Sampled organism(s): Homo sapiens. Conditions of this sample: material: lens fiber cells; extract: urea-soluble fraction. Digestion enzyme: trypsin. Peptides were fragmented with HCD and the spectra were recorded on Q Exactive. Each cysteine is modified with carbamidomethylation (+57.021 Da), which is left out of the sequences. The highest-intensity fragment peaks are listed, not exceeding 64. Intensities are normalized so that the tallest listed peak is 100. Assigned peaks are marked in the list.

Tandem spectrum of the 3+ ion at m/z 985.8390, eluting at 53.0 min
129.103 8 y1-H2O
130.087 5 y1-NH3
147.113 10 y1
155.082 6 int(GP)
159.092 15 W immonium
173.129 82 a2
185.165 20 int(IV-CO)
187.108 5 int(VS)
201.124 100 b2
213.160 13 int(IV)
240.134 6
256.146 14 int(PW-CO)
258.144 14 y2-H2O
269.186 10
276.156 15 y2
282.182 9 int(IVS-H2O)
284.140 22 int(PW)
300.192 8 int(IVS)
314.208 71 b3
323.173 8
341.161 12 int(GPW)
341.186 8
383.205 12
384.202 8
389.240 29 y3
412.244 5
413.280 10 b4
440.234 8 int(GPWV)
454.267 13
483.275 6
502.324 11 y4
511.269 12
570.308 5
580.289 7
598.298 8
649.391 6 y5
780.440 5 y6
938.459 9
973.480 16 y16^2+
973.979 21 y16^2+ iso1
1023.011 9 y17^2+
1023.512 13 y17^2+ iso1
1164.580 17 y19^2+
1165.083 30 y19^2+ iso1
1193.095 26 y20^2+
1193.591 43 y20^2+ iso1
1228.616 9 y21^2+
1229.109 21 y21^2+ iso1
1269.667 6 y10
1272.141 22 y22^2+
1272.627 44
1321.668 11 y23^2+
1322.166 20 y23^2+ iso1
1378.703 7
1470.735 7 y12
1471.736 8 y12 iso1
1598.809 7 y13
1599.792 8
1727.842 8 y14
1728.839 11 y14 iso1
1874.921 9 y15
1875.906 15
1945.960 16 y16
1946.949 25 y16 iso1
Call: SIIVSAGPWVAFEQSNFRGEMFILEK
Reliability: 99%
Lower-ranked matches: -
Modifications: none; Molecular formula: C137H207N33O38S; Bond coverage: 19 of 25; Protein: Beta-crystallin B1 (CRYBB1, P53674); Taxon: Homo sapiens; Neutral mass: 2954.495 Da; Order not shown by the fragments: S1-I2, P8-W9, S15-N16, F17-E20